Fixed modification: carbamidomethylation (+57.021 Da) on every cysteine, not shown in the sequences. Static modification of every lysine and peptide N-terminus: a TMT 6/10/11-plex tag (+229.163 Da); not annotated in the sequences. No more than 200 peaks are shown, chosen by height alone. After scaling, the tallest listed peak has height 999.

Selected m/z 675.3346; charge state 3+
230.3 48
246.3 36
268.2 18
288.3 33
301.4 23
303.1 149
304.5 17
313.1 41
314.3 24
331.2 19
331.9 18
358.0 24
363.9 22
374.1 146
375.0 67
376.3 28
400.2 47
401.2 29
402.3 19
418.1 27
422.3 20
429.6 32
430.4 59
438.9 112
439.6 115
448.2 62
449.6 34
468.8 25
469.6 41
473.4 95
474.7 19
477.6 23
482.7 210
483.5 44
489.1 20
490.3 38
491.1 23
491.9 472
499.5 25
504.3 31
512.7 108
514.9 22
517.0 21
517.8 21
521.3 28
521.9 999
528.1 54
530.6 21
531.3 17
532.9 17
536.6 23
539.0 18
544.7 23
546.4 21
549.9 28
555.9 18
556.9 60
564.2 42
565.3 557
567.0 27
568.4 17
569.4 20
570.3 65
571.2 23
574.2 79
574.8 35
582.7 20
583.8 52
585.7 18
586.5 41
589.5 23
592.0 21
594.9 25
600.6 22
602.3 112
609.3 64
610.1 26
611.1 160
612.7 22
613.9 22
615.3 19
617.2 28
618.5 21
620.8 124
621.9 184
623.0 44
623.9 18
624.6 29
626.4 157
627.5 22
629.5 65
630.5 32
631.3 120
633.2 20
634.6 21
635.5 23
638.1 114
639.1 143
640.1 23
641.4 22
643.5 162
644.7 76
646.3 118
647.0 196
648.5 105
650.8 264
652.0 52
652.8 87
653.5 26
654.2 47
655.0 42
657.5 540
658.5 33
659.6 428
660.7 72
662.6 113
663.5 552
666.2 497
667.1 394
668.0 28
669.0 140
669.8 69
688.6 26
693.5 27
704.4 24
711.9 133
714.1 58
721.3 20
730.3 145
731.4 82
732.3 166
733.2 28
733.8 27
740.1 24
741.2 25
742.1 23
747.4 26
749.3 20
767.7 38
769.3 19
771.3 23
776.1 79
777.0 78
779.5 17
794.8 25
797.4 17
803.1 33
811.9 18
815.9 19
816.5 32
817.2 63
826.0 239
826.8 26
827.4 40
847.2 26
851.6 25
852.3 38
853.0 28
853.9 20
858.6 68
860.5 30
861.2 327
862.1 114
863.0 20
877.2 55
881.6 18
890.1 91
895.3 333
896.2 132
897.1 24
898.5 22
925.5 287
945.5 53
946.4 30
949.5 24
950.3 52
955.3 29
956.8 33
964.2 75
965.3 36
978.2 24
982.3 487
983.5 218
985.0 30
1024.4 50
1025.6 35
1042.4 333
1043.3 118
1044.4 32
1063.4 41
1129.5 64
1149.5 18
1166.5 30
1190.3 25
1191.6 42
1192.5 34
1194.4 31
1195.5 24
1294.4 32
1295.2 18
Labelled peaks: y3 +GAR (303.1), y4 +A (374.1), y6 +EV (602.3), y7 +Q (730.3), y9++ +SQ (473.4), y10 +P (1042.4), y10++ (521.9), y11 +S (1129.5), y11++ (565.3), y12++ +Y (647.0), b1 +Q (358.0), b3 +SE (574.2), b4 +G (631.3), b5 +T (732.3), b6 +Y (895.3), b7 +S (982.3), b9 +PS (1166.5), b11++ +QQ (711.9), b13++ +EV (826.0), b14++ +A (861.2), b15++ +G (890.1), b16++ +A (925.5), y10-H2O++ (512.7), y7 13C (731.4), b5 13C (733.2), b6 13C (896.2), b7 13C (983.5), y10 13C (1043.3)
Ranked matches:
1. QSEGTYSPSQQEVAGAR (prob. 0.99)
Modifications: only the fixed ones
Mass error: +0.5 ppm
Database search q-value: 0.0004
Observed mass: 2022.982 Da

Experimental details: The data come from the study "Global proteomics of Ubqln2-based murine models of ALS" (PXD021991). The study's record names Homo sapiens and Mus musculus. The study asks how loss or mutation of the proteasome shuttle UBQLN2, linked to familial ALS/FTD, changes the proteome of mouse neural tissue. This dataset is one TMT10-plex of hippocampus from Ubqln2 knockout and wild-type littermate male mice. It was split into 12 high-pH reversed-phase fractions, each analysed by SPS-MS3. Urea lysis, reduction/alkylation, methanol-chloroform precipitation, LysC/trypsin digestion, TMT10-plex labelling, basic-pH reversed-phase fractionation (12 fractions), nanoLC C18 with SPS-MS3 on an Orbitrap Fusion. Proteolysis: trypsin. Fragmentation by CID. Expect fragment mass errors of up to 0.5 m/z.